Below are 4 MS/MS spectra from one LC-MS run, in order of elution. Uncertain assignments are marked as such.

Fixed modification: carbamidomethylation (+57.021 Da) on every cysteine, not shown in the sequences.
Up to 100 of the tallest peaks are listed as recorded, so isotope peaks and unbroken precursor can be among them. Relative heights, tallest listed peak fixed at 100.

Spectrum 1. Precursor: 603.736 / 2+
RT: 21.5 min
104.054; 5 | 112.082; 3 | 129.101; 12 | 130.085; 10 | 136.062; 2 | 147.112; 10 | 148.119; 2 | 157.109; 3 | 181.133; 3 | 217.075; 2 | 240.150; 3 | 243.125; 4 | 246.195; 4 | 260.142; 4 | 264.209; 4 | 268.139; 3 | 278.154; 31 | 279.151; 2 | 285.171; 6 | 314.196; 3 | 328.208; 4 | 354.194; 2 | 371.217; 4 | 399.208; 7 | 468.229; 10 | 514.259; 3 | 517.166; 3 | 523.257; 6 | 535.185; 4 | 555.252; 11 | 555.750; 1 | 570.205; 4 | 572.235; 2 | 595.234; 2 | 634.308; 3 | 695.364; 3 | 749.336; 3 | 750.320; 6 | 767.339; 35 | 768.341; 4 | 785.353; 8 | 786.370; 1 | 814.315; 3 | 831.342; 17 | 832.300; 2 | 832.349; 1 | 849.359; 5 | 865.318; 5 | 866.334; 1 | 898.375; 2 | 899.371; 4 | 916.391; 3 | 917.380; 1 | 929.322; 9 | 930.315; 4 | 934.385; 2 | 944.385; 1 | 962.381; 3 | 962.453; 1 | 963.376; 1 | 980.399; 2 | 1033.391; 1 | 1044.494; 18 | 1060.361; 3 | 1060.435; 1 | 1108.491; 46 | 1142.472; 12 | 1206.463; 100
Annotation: y(1) +K 147.112, y(2) +M 278.154, b(2) +RQ 285.171, b(3) +N 399.208, b(7) 929.322, b(8) +M 1060.361, y(1)-H2O 129.101, y(1)-NH3 130.085, y(2)-H2O 260.142, y(8)-NH3²⁺ 517.166, b(2)-NH3 268.139, b(4)-H3PO4 468.229, b(7)-H3PO4 831.342, b(7)-CH4SO 865.318, b(8)-H3PO4 962.381, a(3) 371.217, precursor-NH3²⁺ 595.234, precursor 1206.463, imm M 104.054, b(7)-H3PO4 M+1 832.349, b(8)-H3PO4 M+1 963.376
Peptide call: RQNS[Phospho]M[Oxidation]TDMK, 80%; else RQNSM[Oxidation]T[Phospho]DMK, 15%
Same sequence; the site is what is uncertain.

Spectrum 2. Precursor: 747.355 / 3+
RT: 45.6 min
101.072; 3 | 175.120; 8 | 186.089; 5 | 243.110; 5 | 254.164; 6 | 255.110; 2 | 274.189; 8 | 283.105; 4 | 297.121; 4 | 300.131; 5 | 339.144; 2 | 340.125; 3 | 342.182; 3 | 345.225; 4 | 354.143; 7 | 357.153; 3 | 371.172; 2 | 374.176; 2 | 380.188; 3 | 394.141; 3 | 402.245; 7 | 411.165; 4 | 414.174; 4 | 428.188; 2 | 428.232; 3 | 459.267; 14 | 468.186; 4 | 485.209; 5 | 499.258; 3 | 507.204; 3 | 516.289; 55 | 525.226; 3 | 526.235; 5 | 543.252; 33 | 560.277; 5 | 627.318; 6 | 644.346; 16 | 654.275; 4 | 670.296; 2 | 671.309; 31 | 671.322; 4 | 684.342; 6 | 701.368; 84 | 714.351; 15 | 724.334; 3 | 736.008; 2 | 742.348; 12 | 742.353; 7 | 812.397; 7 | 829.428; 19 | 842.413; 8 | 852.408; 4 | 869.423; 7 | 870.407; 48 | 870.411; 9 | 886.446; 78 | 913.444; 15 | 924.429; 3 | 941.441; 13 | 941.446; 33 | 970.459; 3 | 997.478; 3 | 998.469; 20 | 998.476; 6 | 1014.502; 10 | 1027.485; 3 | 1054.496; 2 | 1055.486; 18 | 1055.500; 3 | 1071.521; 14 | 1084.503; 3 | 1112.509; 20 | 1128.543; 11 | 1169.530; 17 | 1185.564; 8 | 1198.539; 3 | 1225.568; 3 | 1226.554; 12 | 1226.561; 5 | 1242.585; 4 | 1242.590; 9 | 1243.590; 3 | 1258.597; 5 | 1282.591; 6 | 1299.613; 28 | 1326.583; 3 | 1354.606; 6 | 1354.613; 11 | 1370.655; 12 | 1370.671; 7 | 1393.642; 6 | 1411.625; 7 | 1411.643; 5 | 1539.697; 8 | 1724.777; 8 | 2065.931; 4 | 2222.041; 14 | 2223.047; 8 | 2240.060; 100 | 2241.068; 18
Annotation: y(1) +R 175.120, y(2) +V 274.189, y(3) +A 345.225, y(4) +G 402.245, y(5) +G 459.267, y(6) +G 516.289, y(7) +Q 644.346, y(8) +G 701.368, y(9) +Q 829.428, y(10) +G 886.446, y(11) +Q 1014.502, y(12) +G 1071.521, y(13) +G 1128.543, y(14) +G 1185.564, y(15) +G 1242.590, y(16) +G 1299.613, y(17) +A 1370.655, b(2) +RP 254.164, b(4) +SS 428.232, b(5) +D 543.252, b(6) +Q 671.309, b(7) +A 742.348, b(8) +Q 870.407, b(9) +A 941.446, b(10) +G 998.469, b(11) +G 1055.486, b(12) +G 1112.509, b(13) +G 1169.530, b(14) +G 1226.554, b(15) +Q 1354.606, b(16) +G 1411.625, b(17) +Q 1539.697, b(19) +GQ 1724.777, b(24) 2065.931, y(6)-NH3 499.258, y(7)-NH3 627.318, y(8)-NH3 684.342, y(9)-NH3 812.397, y(10)-NH3 869.423, y(11)-NH3 997.478, y(12)-NH3 1054.496, y(15)-NH3 1225.568, y(16)-NH3 1282.591, y(22)-H2O²⁺ 941.441, b(6)-NH3 654.275, b(7)-H2O 724.334, b(8)-H2O 852.408, b(9)-NH3 924.429, a(7) 714.351, a(8) 842.413, a(9) 913.444, a(11) 1027.485, precursor 2240.060, internal-GQ 186.089, internal-GGQ 243.110, internal-GGGQ 300.131, imm Q 101.072, y(12)-NH3 M+1 1055.500, y(15)-NH3 M+1 1226.561, y(15) M+1 1243.590, precursor M+1 2241.068
Peptide call: RPSSDQAQAGGGGGQGQGQGGGAVR, 99%

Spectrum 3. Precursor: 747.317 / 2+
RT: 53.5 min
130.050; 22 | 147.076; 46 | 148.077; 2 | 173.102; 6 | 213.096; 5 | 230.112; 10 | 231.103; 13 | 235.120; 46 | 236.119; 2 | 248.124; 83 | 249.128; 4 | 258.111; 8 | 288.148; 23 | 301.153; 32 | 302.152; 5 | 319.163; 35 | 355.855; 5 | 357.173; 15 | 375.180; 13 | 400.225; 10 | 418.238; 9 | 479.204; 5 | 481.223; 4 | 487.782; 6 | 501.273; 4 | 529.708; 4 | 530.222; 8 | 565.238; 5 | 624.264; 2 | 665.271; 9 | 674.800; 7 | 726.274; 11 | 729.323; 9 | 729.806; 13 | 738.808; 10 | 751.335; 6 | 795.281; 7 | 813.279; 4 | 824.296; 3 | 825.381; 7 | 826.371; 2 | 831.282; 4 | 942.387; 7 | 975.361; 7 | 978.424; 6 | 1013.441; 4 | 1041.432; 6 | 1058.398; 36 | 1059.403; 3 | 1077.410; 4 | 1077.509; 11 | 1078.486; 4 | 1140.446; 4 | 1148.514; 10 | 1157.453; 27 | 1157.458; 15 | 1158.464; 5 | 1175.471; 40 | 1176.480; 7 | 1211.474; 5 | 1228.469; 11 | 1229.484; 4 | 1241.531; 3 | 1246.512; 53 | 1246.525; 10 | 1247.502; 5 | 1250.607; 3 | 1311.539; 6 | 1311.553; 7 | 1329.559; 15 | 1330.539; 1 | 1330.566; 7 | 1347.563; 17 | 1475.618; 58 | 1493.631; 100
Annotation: y(1) +Q 147.076, y(2) +T 248.124, y(3) +A 319.163, y(4) +V 418.238, b(2) +HP 235.120, b(8) 751.335, b(10) +S[Phospho]G 975.361, b(12) +TV 1175.471, b(13) +A 1246.512, b(14) +T 1347.563, y(1)-NH3 130.050, y(2)-H2O 230.112, y(3)-H2O 301.153, y(4)-H2O 400.225, y(5)-H2O 501.273, y(7)-NH3 726.274, b(3)-H2O 288.148, b(4)-H2O 375.180, b(11)-H3PO4 978.424, b(11)-H2O 1058.398, b(11)-H2O²⁺ 529.708, b(12)-H3PO4 1077.509, b(12)-H2O 1157.458, b(14)-H2O 1329.559, b(14)-H2O²⁺ 665.271, precursor-NH3²⁺ 738.808, precursor 1493.631, y(1) M+1 148.077, y(2) M+1 249.128, b(11)-H2O M+1 1059.403, b(12)-H2O M+1 1158.464, b(12) M+1 1176.480, b(14)-H2O M+1 1330.566
Peptide call: HPASPSSSS[Phospho]GTVATQ, 50%; else HPAS[Phospho]PSSSSGTVATQ, 30%; else HPASPS[Phospho]SSSGTVATQ, 10%; else HPASPSS[Phospho]SSGTVATQ, 5%
Same sequence; the site is what is uncertain.

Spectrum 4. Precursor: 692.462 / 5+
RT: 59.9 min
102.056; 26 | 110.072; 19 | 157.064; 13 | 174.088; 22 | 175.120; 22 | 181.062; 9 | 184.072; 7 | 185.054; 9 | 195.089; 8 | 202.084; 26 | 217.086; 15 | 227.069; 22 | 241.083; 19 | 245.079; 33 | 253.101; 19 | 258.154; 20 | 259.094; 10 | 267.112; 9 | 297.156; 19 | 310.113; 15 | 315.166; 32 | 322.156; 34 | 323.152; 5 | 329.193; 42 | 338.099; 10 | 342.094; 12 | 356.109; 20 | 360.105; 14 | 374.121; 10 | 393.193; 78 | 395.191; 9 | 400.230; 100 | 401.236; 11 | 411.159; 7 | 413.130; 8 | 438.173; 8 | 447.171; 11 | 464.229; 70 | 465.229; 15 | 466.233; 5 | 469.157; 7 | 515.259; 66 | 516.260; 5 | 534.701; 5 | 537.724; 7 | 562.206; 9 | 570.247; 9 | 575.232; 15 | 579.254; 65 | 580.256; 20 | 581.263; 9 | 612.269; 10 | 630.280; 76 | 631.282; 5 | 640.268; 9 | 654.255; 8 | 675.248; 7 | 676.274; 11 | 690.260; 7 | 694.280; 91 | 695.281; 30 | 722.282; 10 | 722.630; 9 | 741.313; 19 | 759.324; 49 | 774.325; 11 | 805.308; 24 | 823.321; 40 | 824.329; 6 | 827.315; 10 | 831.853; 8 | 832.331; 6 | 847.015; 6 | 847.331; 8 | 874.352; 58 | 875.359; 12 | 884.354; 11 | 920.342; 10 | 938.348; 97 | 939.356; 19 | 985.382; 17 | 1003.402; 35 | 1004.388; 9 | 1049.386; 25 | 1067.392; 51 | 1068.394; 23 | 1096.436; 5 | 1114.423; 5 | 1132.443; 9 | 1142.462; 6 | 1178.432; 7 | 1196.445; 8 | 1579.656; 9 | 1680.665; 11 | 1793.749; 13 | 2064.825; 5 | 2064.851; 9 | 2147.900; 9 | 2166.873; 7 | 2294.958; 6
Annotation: y(1) +R 175.120, y(2) +M[Oxidation] 322.156, y(3) +A 393.193, y(4) +A 464.229, y(5) +D 579.254, y(6) +D 694.280, y(7) +E 823.321, y(8) +D 938.348, y(9) +E 1067.392, y(10) +E 1196.445, b(2) +NS 202.084, b(3) +I 315.166, b(18) 1793.749, b(19)³⁺ +S[Phospho] 654.255, y(2)-CH4SO 258.154, y(3)-CH4SO 329.193, y(4)-CH4SO 400.230, y(5)-CH4SO 515.259, y(6)-CH4SO 630.280, y(6)-H2O 676.274, y(7)-CH4SO 759.324, y(7)-H2O 805.308, y(8)-CH4SO 874.352, y(8)-H2O 920.342, y(9)-CH4SO 1003.402, y(9)-H2O 1049.386, y(10)-CH4SO 1132.443, y(10)-H2O 1178.432, b(2)-H2O 184.072, b(2)-NH3 185.054, b(3)-H2O 297.156, a(2) 174.088, internal-GH 195.089, internal-EE-H2O 241.083, internal-ED 245.079, internal-EE 259.094, internal-GHD 310.113, internal-DED-H2O 342.094, internal-EED-H2O 356.109, internal-DED 360.105, internal-EED 374.121, internal-DHGQ 438.173, internal-HGHD 447.171, imm E 102.056, imm H 110.072, y(4)-CH4SO M+1 401.236, y(4) M+1 465.229, y(4) M+2 466.233, y(5)-CH4SO M+1 516.260, y(5) M+1 580.256, y(5) M+2 581.263, y(6)-CH4SO M+1 631.282, y(6) M+1 695.281, y(7) M+1 824.329, y(8)-CH4SO M+1 875.359, y(8) M+1 939.356, y(9) M+1 1068.394
Peptide call: NSIAGHGHDHDHGQDTGGS[Phospho]NSTEEDEDDAAM[Oxidation]R, 40%; else NSIAGHGHDHDHGQDTGGSNS[Phospho]TEEDEDDAAM[Oxidation]R, 25%; else NSIAGHGHDHDHGQDT[Phospho]GGSNSTEEDEDDAAM[Oxidation]R, 20%; else NSIAGHGHDHDHGQDTGGSNST[Phospho]EEDEDDAAM[Oxidation]R, 10%
Same sequence; the site is what is uncertain.

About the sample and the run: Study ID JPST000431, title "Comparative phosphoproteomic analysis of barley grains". Embryos isolated from barley seeds; protein extraction, trypsin digestion, phosphopeptide enrichment by HAMMOC (hydroxy acid-modified metal oxide chromatography); LC-MS/MS on a TripleTOF 5600. Sample conditions: organism: Hordeum vulgare; material: seed embryo; extract: phosphopeptide enrichment (HAMMOC). The enzyme used for digestion was trypsin. Instrument used: TripleTOF 5600.